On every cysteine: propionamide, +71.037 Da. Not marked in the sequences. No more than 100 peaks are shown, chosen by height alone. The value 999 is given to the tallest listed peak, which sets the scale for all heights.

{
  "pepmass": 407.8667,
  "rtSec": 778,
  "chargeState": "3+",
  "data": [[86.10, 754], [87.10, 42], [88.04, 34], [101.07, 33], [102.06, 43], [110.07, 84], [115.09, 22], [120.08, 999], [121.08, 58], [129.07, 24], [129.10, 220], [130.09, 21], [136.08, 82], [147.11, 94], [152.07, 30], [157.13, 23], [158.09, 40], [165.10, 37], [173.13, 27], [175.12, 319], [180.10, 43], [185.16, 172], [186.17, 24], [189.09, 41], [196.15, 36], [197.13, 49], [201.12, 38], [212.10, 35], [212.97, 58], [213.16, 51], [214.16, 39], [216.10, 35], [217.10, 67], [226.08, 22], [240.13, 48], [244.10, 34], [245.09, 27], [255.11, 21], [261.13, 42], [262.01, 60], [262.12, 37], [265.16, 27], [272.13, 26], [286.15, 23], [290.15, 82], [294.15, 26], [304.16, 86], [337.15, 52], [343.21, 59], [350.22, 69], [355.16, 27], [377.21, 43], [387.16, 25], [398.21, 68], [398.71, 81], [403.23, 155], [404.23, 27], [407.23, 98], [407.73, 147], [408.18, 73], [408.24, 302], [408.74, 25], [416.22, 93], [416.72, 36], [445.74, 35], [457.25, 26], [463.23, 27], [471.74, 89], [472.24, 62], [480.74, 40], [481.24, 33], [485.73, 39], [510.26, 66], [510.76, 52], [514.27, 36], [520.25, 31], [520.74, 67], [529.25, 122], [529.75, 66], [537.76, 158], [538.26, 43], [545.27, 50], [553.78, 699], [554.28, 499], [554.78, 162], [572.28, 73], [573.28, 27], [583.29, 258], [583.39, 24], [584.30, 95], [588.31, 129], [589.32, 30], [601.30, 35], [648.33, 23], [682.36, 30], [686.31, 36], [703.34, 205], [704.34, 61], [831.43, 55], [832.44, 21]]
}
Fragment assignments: {"88.04": "immonium D", "101.07": "immonium Q", "102.06": "immonium E", "120.08": "immonium F", "121.08": "immonium F+i", "158.09": "y1-NH3", "175.12": "y1", "245.09": "b2-NH3", "262.12": "b2", "286.15": "y2-H2O", "304.16": "y2", "337.15": "b6-H2O²⁺", "403.23": "y3", "404.23": "y3+i", "416.22": "y7²⁺", "416.72": "y7²⁺+i", "471.74": "y8-H2O²⁺", "472.24": "y8-H2O²⁺+i", "480.74": "y8²⁺", "481.24": "y8²⁺+i", "514.27": "y4-NH3", "529.25": "y9-NH3²⁺", "529.75": "y9-NH3²⁺+i", "537.76": "y9²⁺", "538.26": "y9²⁺+i", "588.31": "y5", "589.32": "y5+i", "686.31": "y6-NH3", "703.34": "y6", "704.34": "y6+i", "831.43": "y7", "832.44": "y7+i"}
Putative peptide: FNEKDGQVER (prob. 99%)
Modifications: none; Elemental formula: C51H80N16O19; Cleavages seen: 8 of 9; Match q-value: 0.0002; Source protein: Nudix hydrolase 9 (NUDT9, F6RY34); Residues: 124-133; Species: Bos taurus; Order taken from the database: G6-Q7

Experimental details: The sample was taken from Bos taurus. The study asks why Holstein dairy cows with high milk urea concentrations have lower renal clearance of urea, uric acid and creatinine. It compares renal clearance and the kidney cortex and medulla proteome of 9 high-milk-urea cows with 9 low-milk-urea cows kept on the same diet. Conditions of this sample: strain: German Holstein; material: kidney cortex and medulla; medium: total mixed ration, 15% crude protein. The protease used was trypsin. The measurements were made on Q Exactive HF.